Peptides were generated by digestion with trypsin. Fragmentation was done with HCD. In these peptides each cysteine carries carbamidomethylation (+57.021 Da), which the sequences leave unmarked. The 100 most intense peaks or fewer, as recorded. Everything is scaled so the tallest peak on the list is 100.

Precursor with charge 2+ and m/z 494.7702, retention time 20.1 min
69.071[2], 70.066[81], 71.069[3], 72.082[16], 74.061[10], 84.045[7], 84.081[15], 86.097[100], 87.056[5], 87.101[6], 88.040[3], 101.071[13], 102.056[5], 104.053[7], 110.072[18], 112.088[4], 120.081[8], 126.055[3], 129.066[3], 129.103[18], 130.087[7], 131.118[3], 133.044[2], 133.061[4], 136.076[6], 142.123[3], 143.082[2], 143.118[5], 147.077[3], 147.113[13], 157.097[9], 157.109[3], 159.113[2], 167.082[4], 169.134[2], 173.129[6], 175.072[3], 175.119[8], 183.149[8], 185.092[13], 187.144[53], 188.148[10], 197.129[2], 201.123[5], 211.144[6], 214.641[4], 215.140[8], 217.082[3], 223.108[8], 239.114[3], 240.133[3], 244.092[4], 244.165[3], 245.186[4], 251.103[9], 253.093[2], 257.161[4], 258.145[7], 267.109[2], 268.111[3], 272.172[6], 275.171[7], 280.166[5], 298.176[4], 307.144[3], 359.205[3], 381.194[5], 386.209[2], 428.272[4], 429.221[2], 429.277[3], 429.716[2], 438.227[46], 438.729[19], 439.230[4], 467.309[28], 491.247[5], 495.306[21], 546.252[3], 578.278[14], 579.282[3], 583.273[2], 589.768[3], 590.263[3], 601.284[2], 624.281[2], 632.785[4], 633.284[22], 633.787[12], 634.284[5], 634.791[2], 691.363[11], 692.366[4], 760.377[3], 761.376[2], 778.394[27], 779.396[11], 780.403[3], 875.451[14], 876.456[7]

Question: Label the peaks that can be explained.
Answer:
| m/z | ion |
|---|---|
| 70.066 | Imm-P |
| 71.069 | Imm-P M+1 |
| 84.045 | Imm-E-H2O |
| 84.081 | Imm-K-NH3 |
| 86.097 | Imm-L/I |
| 87.101 | Imm-L/I M+1 |
| 101.071 | Imm-Q |
| 102.056 | Imm-E |
| 129.103 | y1-H2O |
| 130.087 | y1-NH3 |
| 147.077 | SS-CO internal |
| 147.113 | y1 |
| 157.097 | PS-CO internal |
| 167.082 | PS-H2O internal |
| 173.129 | SL-CO internal |
| 175.072 | SS internal |
| 183.149 | a2 |
| 185.092 | PS internal |
| 201.123 | SL internal |
| 211.144 | b2 |
| 217.082 | SE internal |
| 257.161 | y2-H2O |
| 258.145 | y2-NH3 |
| 275.171 | y2 |
| 280.166 | b3-H2O |
| 298.176 | b3 |
| 429.221 | y8-H2O++ |
| 429.716 | y8-NH3++ |
| 438.227 | y8++ |
| 438.729 | y8++ M+1 |
| 439.230 | y8++ M+2 |
| 491.247 | y4 |
| 578.278 | y5 |
| 579.282 | y5 M+1 |
| 601.284 | PSLSSE internal |
| 691.363 | y6 |
| 692.366 | y6 M+1 |
| 760.377 | y7-H2O |
| 761.376 | y7-H2O M+1 |
| 778.394 | y7 |
| 779.396 | y7 M+1 |
| 780.403 | y7 M+2 |
| 875.451 | y8 |
| 876.456 | y8 M+1 |

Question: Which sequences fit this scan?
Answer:
- IPSLSSEQK, probability 99%

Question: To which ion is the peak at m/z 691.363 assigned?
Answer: That's y6 at m/z 691.363, in other words the last 6 residues (LSSEQK), charge 1+.

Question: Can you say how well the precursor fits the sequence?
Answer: The deviation from the calculated m/z of 494.7691 is +2.2 ppm.

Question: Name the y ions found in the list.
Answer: y1, y2, y4, y5, y6, y7 and y8.